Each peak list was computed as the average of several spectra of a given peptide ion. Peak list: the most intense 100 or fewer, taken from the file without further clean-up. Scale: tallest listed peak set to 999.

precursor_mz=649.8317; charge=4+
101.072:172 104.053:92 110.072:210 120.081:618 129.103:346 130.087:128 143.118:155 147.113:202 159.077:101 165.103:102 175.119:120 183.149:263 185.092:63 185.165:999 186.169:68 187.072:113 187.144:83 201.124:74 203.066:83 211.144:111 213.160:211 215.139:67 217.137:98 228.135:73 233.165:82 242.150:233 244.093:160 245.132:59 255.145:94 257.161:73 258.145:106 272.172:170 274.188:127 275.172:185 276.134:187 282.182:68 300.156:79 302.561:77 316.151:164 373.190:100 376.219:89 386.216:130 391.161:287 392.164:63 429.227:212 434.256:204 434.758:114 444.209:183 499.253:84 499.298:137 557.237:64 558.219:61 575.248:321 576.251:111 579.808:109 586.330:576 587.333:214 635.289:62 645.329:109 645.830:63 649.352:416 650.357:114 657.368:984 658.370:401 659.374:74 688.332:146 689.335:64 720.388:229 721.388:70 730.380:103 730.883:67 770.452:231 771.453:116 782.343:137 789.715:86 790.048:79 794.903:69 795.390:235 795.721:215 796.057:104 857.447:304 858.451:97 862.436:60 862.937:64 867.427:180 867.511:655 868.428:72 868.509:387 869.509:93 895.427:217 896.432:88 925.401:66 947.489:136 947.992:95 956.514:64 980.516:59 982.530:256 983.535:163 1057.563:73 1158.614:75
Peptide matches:
1) VINDNFGIIEGLMTTVHATTATQK plus a sodium ion in place of a proton (+21.982 Da), site not determined [high]
Protein's organism: Escherichia coli
What each peak is: y1 at 147.113; y2 at 275.172; y3 at 376.219; y7 at 720.388; y8 at 857.447; y8^2+ at 429.227; y9 at 956.514; y10 at 1057.563; y11 at 1158.614; y11^2+ at 579.808; y12^2+ at 645.329; y14^2+ at 730.380; y16^2+ at 862.436; y18^2+ at 947.489; y22^3+ at 795.390; b2 at 213.160; y1-H2O at 129.103; y1-NH3 at 130.087; y2-H2O at 257.161; y2-NH3 at 258.145; a2 at 185.165; imm. Q at 101.072; imm. M at 104.053; imm. H at 110.072; imm. F at 120.081; a2 M+1 at 186.169; y12^2+ M+1 at 645.830; y7 M+1 at 721.388; y14^2+ M+1 at 730.883; y22^3+ M+1 at 795.721; y22^3+ M+2 at 796.057; y8 M+1 at 858.451; y16^2+ M+1 at 862.937; y18^2+ M+1 at 947.992

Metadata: Biological source: Escherichia coli. For these spectra the fragmentation method was HCD.